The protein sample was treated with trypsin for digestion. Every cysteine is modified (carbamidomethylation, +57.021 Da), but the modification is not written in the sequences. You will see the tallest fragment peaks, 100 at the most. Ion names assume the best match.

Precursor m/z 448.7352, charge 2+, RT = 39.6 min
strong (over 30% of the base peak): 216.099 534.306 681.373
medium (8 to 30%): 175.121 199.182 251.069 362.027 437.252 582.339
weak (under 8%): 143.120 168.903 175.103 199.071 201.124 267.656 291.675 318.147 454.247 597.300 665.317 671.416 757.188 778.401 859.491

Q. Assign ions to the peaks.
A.
- y1 +R, 175.121
- y3 +YV, 437.252
- y4 +P, 534.306
- y4(2+), 267.656
- y5 +F, 681.373
- b2 +TN, 216.099
- b2-NH3, 199.071

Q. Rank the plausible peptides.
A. TNFPYVR
Posterior probability: 0.99

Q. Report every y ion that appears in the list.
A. y1, y3, y4 and y5.

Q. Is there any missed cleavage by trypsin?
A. Zero missed sites.

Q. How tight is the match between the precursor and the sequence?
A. The calculated value is m/z 448.7349, and the resulting error is +0.7 ppm.